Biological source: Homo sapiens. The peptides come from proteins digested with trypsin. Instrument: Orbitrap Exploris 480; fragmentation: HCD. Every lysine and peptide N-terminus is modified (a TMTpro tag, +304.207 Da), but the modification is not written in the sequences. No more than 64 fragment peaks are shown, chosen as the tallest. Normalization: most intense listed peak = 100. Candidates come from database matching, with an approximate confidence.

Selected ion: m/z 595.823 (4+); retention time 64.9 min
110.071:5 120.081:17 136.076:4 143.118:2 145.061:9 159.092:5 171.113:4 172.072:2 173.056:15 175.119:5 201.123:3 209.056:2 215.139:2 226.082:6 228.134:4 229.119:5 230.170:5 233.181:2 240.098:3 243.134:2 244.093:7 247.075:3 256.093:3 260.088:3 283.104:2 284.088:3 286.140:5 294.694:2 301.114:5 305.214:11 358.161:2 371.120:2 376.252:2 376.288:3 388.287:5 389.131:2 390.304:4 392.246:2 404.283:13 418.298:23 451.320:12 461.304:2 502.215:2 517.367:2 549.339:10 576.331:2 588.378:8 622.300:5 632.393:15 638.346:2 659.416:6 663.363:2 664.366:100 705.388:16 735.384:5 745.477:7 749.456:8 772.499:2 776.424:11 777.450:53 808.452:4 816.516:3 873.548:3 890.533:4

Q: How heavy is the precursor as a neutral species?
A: Applying (m/z − 1.00728) × 4 yields 2379.263 Da.

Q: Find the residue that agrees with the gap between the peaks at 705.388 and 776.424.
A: The gap comes to 71.036. The residue that fits is alanine (A), residue mass 71.037.

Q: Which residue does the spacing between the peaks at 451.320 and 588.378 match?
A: The match is histidine (H): gap 137.058, residue mass 137.059.

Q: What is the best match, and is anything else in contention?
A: VWDAVSGDELMTLAHK (secure, 99%)

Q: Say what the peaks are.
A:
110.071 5 imm H
120.081 17 unknown
136.076 4 unknown
143.118 2 unknown
145.061 9 unknown
159.092 5 imm W
171.113 4 unknown
172.072 2 unknown
173.056 15 unknown
175.119 5 unknown
201.123 3 unknown
209.056 2 unknown
215.139 2 unknown
226.082 6 unknown
228.134 4 unknown
229.119 5 unknown
230.170 5 unknown
233.181 2 unknown
240.098 3 unknown
243.134 2 unknown
244.093 7 unknown
247.075 3 unknown
256.093 3 unknown
260.088 3 unknown
283.104 2 unknown
284.088 3 unknown
286.140 5 unknown
294.694 2 y(2)++
301.114 5 unknown
305.214 11 whole tag
358.161 2 unknown
371.120 2 unknown
376.252 2 unknown
376.288 3 a(1)
388.287 5 unknown
389.131 2 unknown
390.304 4 unknown
392.246 2 unknown
404.283 13 b(1)
418.298 23 unknown
451.320 12 y(1)
461.304 2 unknown
502.215 2 unknown
517.367 2 unknown
549.339 10 unknown
576.331 2 unknown
588.378 8 y(2)
622.300 5 unknown
632.393 15 unknown
638.346 2 unknown
659.416 6 y(3)
663.363 2 unknown
664.366 100 unknown
705.388 16 b(3)
735.384 5 unknown
745.477 7 unknown
749.456 8 unknown
772.499 2 y(4)
776.424 11 b(4)
777.450 53 unknown
808.452 4 unknown
816.516 3 unknown
873.548 3 y(5)
890.533 4 unknown

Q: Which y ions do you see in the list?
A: y1, y2, y3, y4 and y5.

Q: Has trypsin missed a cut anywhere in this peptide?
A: No.